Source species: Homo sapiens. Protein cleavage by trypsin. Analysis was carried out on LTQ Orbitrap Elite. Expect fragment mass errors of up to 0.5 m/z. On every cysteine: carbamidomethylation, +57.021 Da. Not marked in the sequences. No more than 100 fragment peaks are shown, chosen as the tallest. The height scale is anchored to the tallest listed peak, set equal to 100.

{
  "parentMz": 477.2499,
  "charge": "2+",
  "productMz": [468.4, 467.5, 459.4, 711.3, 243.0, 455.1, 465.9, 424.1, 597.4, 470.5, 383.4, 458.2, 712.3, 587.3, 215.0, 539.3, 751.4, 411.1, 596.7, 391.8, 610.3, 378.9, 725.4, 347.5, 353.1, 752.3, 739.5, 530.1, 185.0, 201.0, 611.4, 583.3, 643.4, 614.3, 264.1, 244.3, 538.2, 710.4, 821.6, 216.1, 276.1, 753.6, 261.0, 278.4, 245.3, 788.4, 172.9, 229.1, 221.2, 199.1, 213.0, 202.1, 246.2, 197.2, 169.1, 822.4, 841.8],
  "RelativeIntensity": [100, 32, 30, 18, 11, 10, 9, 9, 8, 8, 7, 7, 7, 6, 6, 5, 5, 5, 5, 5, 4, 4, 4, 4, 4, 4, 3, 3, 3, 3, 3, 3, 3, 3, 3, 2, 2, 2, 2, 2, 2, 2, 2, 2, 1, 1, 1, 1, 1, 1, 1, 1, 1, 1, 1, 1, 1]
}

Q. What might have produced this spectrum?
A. LETADAPAR(+10.01) (prob. 0.99)

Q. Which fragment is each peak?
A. {"468.4": "p-H2O^2+", "711.3": "y7", "243.0": "b2", "424.1": "y4", "712.3": "y7 iso1", "215.0": "a2", "539.3": "y5", "751.4": "b8-H2O", "610.3": "y6", "353.1": "y3", "530.1": "b5", "185.0": "y1", "583.3": "b6-H2O"}

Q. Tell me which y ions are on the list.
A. y1, y3, y4, y5, y6 and y7.

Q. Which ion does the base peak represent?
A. The ion p-H2O^2+ gives the peak at m/z 468.4; it corresponds to the whole peptide after loss of water.

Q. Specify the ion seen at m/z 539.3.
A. You are looking at y5 at m/z 539.3, which corresponds to the last 5 residues (DAPAR), charge 1+.

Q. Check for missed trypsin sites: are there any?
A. No site was missed.